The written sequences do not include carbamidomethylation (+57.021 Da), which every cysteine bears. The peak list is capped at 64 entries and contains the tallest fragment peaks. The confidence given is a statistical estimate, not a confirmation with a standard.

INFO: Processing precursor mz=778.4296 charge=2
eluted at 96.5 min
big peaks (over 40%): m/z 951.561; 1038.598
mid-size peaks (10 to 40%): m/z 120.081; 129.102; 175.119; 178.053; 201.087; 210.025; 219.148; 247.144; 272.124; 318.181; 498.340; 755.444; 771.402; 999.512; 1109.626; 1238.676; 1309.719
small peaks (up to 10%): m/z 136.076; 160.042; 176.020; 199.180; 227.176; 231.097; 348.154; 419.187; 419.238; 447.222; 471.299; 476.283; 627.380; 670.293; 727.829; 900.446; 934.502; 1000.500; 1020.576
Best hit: VFAEASPVQEPLLR (high)
Modifications: none
Monoisotopic mass: 1554.8406 Da
Mass error: +2.6 ppm
Explained intensity: 74%
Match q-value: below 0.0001
Protein match: Outer membrane assembly lipoprotein YfiO (PA5441, Q9HTC5)
Position in protein: 497-510
Order not fixed by the main ion series: V1-F2, P7-V8, P11-L13
Annotated peaks: y8 (951.561) | y9 (1038.598) | y10 (1109.626) | b2 (247.144) | y12 (1309.719) | a2 (219.148) | y4 (498.340) | Imm-F (120.081) | y6 (755.444) | y11 (1238.676) | y1 (175.119) | b3 (318.181) | internal AE (201.087) | internal AEA (272.124) | internal LL (227.176) | y8(2+) (476.283) | b4 (447.222) | y5 (627.380) | internal FAE (348.154) | y9-H2O (1020.576) | y7-NH3(2+) (419.238) | internal LL-CO (199.180)

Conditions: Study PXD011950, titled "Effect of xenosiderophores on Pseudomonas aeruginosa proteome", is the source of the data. The sample analysed here came from Pseudomonas aeruginosa PAO1. Peptides were generated by digestion with trypsin. The instrument in this experiment was Q Exactive.